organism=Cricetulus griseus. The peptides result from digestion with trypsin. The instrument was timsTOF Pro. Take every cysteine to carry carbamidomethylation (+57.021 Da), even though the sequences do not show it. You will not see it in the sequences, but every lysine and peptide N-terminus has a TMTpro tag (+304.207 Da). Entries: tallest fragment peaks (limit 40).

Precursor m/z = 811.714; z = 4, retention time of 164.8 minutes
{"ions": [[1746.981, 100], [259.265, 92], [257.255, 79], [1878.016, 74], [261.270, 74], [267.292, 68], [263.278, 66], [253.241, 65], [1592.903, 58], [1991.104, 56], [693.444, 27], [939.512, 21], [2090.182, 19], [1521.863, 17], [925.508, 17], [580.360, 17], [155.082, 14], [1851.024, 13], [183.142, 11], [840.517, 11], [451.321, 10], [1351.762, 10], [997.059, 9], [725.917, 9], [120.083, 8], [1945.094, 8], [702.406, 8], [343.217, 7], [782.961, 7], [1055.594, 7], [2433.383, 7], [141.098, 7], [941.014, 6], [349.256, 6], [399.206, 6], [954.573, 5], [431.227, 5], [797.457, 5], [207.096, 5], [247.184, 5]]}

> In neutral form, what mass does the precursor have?
Subtract 1.00728 from the m/z and multiply the result by 4: 3242.827 Da.

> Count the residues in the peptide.
It contains 26 residues.

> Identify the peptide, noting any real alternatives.
AGTPAPLARPDVAAPGMLVVTNFLEK
Conf.: 99%

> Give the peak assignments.
b16 at 1746.98 | b17 at 1878.02 | b14 at 1592.90 | b18 at 1991.10 | y3 at 693.44 | b17(2+) at 939.51 | b19 at 2090.18 | b13 at 1521.86 | y2 at 580.36 | internal PG at 155.08 | y4 at 840.52 | y1 at 451.32 | b11 at 1351.76 | b12(2+) at 725.92 | Imm-F at 120.08 | b5 at 702.41 | y6 at 1055.59 | internal PGML at 399.21

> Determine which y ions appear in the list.
y1, y2, y3, y4 and y6.

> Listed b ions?
b5, b11, b12, b13, b14, b16, b17, b18 and b19.